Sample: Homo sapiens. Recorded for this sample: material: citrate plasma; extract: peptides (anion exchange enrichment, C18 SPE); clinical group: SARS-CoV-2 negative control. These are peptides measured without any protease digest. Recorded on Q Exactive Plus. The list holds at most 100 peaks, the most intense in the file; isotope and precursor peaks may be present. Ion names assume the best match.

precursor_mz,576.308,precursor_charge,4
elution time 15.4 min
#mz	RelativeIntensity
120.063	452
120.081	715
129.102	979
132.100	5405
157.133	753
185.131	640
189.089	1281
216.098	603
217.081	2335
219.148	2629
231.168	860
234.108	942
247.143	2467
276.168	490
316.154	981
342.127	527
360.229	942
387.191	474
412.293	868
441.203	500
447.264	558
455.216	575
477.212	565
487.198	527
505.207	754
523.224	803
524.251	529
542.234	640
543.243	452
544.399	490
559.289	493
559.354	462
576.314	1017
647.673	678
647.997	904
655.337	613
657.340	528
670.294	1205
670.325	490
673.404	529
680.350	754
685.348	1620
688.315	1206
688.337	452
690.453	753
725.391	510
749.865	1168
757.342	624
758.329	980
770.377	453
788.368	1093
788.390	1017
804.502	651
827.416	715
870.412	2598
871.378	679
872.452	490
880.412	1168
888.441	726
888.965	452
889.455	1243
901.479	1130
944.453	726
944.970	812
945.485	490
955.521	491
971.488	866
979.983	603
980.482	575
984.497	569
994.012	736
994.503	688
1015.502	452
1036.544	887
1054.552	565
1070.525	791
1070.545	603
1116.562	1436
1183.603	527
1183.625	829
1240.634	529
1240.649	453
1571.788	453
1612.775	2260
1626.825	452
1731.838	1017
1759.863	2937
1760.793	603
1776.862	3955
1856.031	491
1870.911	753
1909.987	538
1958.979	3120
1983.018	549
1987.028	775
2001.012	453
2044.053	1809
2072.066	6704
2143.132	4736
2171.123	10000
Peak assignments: 132.10 is y1 +L; 231.17 is y2 +V; 690.45 is y6; 804.50 is y7 +N; 217.08 is b2 +SE; 316.15 is b3 +V; 387.19 is b4 +A; 524.25 is b5 +H; 680.35 is b6 +R; 827.42 is b7 +F; 955.52 is b8 +K; 1070.55 is b9 +D; 1183.63 is b10 +L; 1240.65 is b11 +G; 685.35 is b12++ +E; 749.87 is b13++ +E; 1612.78 is b14 +N; 1759.86 is b15 +F; 880.41 is b15++; 944.45 is b16++ +K; 1958.98 is b17 +A; 979.98 is b17++; 2072.07 is b18 +L; 1036.54 is b18++; 2171.12 is b19 +V; 1870.91 is b16-NH3; 971.49 is b17-NH3++; 189.09 is a2; 1731.84 is a15; 2143.13 is a19; 576.31 is parent++++; 157.13 is AL-CO internal; 185.13 is AL internal; 412.29 is KALV internal; 120.08 is Imm-F; 980.48 is b17++ isotope
Candidates:
1. SEVAHRFKDLGEENFKALVL, probability 99%
Modified residues: none | Molecular formula: C104H164N28O31 | Intensity explained: 53% | Cleavages seen: 18 of 19 | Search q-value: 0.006 | From protein: Albumin (ALB, P02768) | Residues: 29-48 | Neutral mass: 2301.203 Da | Order not shown by the fragments: S1-E2